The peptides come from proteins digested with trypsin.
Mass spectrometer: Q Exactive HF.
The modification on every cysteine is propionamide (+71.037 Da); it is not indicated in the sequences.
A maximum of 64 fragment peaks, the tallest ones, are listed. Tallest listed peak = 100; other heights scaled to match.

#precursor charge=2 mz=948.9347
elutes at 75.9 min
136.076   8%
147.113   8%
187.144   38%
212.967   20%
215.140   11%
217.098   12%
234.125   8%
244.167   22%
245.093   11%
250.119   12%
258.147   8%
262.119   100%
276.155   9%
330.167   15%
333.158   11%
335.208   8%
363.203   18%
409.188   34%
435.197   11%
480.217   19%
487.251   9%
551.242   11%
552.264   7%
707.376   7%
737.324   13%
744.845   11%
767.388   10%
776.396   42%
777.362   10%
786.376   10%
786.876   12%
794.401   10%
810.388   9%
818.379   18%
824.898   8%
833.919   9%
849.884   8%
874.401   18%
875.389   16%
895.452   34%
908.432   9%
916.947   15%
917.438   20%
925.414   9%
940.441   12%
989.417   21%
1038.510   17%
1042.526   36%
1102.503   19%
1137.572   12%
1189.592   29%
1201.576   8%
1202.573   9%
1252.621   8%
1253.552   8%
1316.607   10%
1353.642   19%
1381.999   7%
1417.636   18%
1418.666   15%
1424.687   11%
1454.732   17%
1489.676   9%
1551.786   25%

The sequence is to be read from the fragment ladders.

Precursor: m/z 948.9347; charge: 2+; neutral mass: 1895.855 Da.

y-ion ladder, read starting at the C-terminus, from H2O plus a proton (19.018):
y1 147.113: +128.095 = K
y2 276.155: +129.042 = E
y ion 551.242: +275.087 = possibly C(+71.04) + T, or M(+15.99) + Q (order not shown)
y ion 737.324: +186.082 = W
y ion 874.401: +137.077 = H
y ion 989.417: +115.016 = D
y ion 1102.503: +113.086 = L/I
y ion 1201.576: +99.073 = V
y ion 1316.607: +115.031 = D
From the last y ion to the intact peptide (MH+): 580.26 = a gap (residues unknown)

Reading from the N-terminal end, the b series starts at a proton (1.007):
b2 262.119: +261.112 = possibly F + N (order not shown)
b3 409.188: +147.069 = F
b4 480.217: +71.029 = A
b ion 1417.636: +937.419 = a gap (residues unknown)

Between the cleavages of b 480.217 and y 1316.607, by the precursor mass: 101.05 = T
Between the cleavages of b 1417.636 and y 551.242, by the precursor mass: 71.01 = A
Between the cleavages of b 1417.636 and y 276.155, by the precursor mass: 204.08 = possibly F + G (order not shown)

Reading, N- to C-terminus: <gap 261.112>FATDVLDHWA<gap 204.08>EK (unresolved stretches are given as masses). I and L are not distinguished.

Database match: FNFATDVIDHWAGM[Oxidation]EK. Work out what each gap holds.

261.112 = FN (calculated 261.111)
204.08 = GM[Oxidation] (calculated 204.057)
Total: 1895.851 Da calculated, 1895.855 Da from the precursor.

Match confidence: confident
Assigned peaks:
147.113	y1+
234.125	a2+
245.093	b2-NH3+
258.147	y2-H2O+
262.119	b2+
276.155	y2+
333.158	int. NFA
409.188	b3+
480.217	b4+
487.251	y5-CH4SO+
551.242	y5+
737.324	y6+
744.845	y13++
777.362	b7-H2O+
786.376	y14-CH4SO++
786.876	y14-CH4SO++ isotope
810.388	y7-CH4SO+
818.379	y14++
874.401	y7+
875.389	y15++
925.414	y8-CH4SO+
989.417	y8+
1102.503	y9+
1137.572	y10-CH4SO+
1201.576	y10+
1202.573	y10+ isotope
1316.607	y11+
1353.642	y12-CH4SO+
1417.636	b12+
1424.687	y13-CH4SO+